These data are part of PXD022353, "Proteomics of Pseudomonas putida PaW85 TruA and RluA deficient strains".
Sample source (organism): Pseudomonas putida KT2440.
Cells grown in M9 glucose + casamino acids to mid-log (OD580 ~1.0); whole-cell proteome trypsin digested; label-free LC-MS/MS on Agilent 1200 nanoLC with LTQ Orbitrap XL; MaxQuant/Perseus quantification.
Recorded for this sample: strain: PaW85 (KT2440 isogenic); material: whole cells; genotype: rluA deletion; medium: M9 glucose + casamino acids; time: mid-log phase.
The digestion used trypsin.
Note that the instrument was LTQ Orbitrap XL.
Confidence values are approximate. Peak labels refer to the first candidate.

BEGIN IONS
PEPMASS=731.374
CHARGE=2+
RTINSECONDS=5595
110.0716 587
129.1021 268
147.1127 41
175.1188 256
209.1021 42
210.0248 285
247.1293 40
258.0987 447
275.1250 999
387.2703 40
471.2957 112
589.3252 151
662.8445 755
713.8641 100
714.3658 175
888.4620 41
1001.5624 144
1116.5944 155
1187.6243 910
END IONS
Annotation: 175.1188 = y1 +R, 387.2703 = y3 +IV, 589.3252 = y5 +SD, 1001.5624 = y9, 1116.5944 = y10 +D, 1187.6243 = y11 +A, 662.8445 = y12^2+ +H, 275.1250 = b2 +HH, 247.1293 = a2, 209.1021 = HA internal, 110.0716 = immonium H
Candidate peptides:
* HHADLALDSDIVR - 0.99
PTMs: none | Calculated monoisotopic mass: 1460.7372 Da | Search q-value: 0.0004 | Measured neutral mass: 1460.733 Da | Order taken from the database: L5-D8, S9-D10, I11-V12